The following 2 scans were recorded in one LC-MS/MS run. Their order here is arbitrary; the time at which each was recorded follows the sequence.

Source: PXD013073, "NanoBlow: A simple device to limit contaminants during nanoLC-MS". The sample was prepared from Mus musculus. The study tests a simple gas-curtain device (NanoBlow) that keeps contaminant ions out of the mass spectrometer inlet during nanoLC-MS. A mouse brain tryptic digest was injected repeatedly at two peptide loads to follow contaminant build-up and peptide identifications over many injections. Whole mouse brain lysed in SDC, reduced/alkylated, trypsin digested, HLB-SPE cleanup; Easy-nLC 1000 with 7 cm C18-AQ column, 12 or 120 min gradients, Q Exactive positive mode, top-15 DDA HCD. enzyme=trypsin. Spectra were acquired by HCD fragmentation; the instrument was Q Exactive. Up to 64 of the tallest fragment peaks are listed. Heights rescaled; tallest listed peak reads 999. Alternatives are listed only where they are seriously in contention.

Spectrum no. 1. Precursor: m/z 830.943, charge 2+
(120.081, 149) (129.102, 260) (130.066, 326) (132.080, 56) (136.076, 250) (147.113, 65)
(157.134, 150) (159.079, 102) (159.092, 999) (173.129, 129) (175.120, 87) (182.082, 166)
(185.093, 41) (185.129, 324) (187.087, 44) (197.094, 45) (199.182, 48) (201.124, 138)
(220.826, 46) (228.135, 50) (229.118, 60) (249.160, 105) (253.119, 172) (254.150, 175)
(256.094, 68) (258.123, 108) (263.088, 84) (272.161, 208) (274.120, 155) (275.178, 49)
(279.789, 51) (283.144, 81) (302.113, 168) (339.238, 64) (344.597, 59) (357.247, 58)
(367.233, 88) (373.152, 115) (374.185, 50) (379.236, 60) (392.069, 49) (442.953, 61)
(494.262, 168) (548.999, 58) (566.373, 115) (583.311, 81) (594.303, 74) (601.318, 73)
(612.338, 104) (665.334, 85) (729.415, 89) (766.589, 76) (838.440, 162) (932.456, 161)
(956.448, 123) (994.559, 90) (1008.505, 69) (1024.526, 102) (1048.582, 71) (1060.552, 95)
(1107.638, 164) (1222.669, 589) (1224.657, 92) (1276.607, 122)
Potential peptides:
#1 LASLSEKPPAIDWAY | 99%
Matched peaks: [(136.076, "Y immonium"), (157.134, "a2"), (159.092, "W immonium"), (173.129, "SL-CO internal"), (182.082, "y1"), (185.129, "b2"), (201.124, "SL internal"), (229.118, "ID internal"), (253.119, "y2"), (254.150, "b3-H2O"), (258.123, "WA internal"), (272.161, "b3"), (274.120, "DW-CO internal"), (302.113, "DW internal"), (367.233, "b4-H2O"), (373.152, "DWA internal"), (379.236, "PPAI internal"), (494.262, "PPAID internal"), (583.311, "b6-H2O"), (601.318, "b6"), (729.415, "b7"), (932.456, "y8"), (994.559, "b10"), (1060.552, "y9"), (1107.638, "b11"), (1222.669, "b12")]
Retention time: 79.5 min

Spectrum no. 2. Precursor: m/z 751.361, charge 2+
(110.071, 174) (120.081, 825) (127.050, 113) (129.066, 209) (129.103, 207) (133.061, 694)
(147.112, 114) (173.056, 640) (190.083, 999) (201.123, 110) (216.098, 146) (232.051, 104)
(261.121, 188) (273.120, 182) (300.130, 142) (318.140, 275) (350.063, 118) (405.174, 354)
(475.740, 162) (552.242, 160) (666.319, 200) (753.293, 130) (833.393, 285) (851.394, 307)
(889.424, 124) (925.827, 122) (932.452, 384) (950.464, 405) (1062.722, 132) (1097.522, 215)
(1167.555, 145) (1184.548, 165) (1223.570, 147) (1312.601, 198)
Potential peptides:
#1 EQASHLGGAVFSGAGN | 99%
Matched peaks: [(110.071, "H immonium"), (120.081, "F immonium"), (129.066, "GA internal"), (133.061, "y1"), (173.056, "y2-NH3"), (190.083, "y2"), (216.098, "SGA internal"), (261.121, "y3"), (273.120, "SGAG internal"), (300.130, "y4-H2O"), (318.140, "y4"), (405.174, "y5"), (475.740, "b10 2+"), (552.242, "y6"), (666.319, "b6"), (833.393, "b9-H2O"), (851.394, "b9"), (932.452, "b10-H2O"), (950.464, "b10"), (1097.522, "b11"), (1167.555, "b12-NH3"), (1184.548, "b12"), (1223.570, "b13-H2O")]
Retention time: 44.4 min